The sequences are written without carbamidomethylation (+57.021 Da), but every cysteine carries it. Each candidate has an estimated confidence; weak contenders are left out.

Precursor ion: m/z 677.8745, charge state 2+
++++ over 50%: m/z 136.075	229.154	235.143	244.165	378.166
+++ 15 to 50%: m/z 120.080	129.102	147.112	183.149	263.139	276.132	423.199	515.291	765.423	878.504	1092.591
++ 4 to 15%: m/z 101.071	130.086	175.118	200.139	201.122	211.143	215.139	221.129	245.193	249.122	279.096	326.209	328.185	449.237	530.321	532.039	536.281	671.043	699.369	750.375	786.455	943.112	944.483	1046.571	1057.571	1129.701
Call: VYDVIFQFVPK (secure, 99%)
Mods: none; Precursor error: +0.9 ppm; Cleavages seen: 6 of 10; Residues the ladder does not order: V1-Y2, F6-V9
Ion assignments:
imm(Q): 101.071
imm(F): 120.080
y1-H2O: 129.102
y1-NH3: 130.086
imm(Y): 136.075
y1: 147.112
a2: 235.143
y2: 244.165
b2: 263.139
internal FQ: 276.132
internal YD: 279.096
y3-NH3: 326.209
internal DVI: 328.185
b3: 378.166
internal FQF: 423.199
internal IFQF: 536.281
y6: 765.423
y7: 878.504
y9: 1092.591

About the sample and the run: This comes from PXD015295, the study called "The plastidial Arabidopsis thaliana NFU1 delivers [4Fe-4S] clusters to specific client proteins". The biological source of the sample is Arabidopsis thaliana. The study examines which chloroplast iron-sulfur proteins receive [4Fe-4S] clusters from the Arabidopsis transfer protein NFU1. Sample conditions: material: seedlings; time: 14 days; extract: anti-GFP co-immunoprecipitate. The protein sample was treated with trypsin for digestion. Acquisition was done on Q Exactive. Processing: isotope clusters collapsed and converted to charge 1; other peaks left as measured.